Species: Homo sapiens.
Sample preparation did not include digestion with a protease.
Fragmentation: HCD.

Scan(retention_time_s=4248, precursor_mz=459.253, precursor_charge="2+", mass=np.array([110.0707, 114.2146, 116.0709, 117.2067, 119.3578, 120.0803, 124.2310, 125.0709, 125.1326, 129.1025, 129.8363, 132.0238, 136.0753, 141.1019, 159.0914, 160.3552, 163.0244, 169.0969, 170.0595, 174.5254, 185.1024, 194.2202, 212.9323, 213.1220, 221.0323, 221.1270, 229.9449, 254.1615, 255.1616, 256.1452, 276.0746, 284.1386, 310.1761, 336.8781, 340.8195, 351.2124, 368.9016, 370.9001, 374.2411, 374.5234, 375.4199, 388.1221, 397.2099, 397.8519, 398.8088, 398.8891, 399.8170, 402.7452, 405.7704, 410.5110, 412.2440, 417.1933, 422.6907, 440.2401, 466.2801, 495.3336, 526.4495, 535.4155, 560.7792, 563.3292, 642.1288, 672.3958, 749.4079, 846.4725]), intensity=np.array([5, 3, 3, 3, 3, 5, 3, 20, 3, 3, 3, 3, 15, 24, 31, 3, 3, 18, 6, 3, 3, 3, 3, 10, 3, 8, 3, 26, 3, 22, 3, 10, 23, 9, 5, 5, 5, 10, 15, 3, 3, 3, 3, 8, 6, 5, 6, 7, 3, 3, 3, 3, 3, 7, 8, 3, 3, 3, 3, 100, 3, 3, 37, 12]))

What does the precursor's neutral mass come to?
By the relation M = (m/z − 1.00728) × 2, M is 916.491 Da.

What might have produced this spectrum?
APWPRPPP [0.99]

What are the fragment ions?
[(116.07, "y1"), (141.10, "a2"), (159.09, "imm W"), (169.10, "b2"), (213.12, "y2"), (254.16, "int PR"), (256.15, "int PW-CO"), (284.14, "int PW"), (310.18, "y3"), (351.21, "int PRP"), (440.24, "int WPR"), (466.28, "y4"), (563.33, "y5"), (749.41, "y6"), (846.47, "y7")]

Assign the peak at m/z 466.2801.
The m/z 466.2801 peak is y4, meaning the last 4 residues (RPPP), charge 1+.

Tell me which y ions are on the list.
y1, y2, y3, y4, y5, y6 and y7.

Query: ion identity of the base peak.
mz=563.3292; ion=y5; description=the last 5 residues (PRPPP), charge 1+

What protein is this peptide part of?
RNA-binding protein with serine-rich domain 1 (RNPS1, Q15287), residues 240 to 247.